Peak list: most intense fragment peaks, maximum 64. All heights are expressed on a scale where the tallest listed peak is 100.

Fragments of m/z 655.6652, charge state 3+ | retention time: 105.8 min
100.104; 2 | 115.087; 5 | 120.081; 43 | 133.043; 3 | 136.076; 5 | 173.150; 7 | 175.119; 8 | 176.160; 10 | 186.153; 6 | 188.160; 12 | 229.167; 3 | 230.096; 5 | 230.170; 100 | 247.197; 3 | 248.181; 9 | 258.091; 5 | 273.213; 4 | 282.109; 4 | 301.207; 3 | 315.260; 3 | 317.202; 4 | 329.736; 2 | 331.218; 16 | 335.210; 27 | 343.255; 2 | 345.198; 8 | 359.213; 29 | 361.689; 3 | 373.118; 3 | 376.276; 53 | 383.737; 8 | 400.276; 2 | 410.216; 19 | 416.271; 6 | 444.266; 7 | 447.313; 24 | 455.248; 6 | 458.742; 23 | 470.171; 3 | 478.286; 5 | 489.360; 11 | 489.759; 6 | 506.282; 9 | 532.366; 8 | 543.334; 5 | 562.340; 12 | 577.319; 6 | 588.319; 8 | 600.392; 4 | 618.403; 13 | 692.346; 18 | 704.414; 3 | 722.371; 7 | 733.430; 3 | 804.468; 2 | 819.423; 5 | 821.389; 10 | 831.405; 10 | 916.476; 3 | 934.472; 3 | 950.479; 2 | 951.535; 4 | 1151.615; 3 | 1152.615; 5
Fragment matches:
- y1, 376.28
- y2, 447.31
- y3, 562.34
- y4, 722.37
- y4^2, 361.69
- y5, 819.42
- y5^2, 410.22
- y6, 916.48
- y6^2, 458.74
- b1, 317.20
- b2, 416.27
- b4, 588.32
- b7, 831.41
- internal-PC(+57.02)D, 373.12
- internal-PPC(+57.02)D, 470.17
- immonium F, 120.08
- immonium C(cam), 133.04
- whole tag, 230.17
Top candidate: (+229.16)-SVGDEGGFAPPC(+57.02)DAK(+229.16)
P(correct): 99%
Also possible: none close
Formula: C79[13C]8H135N19[15N]2O28S
Calculated mass: 1963.9715 Da
Explained intensity: 50%
Bond coverage: 10 of 14
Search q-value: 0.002
Neutral mass: 1963.974 Da

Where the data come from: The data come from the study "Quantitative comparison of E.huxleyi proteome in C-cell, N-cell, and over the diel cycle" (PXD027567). The analysed material came from Emiliania huxleyi. Proteins were proteolysed with trypsin. Peptides were fragmented with HCD and the spectra were recorded on Q Exactive HF.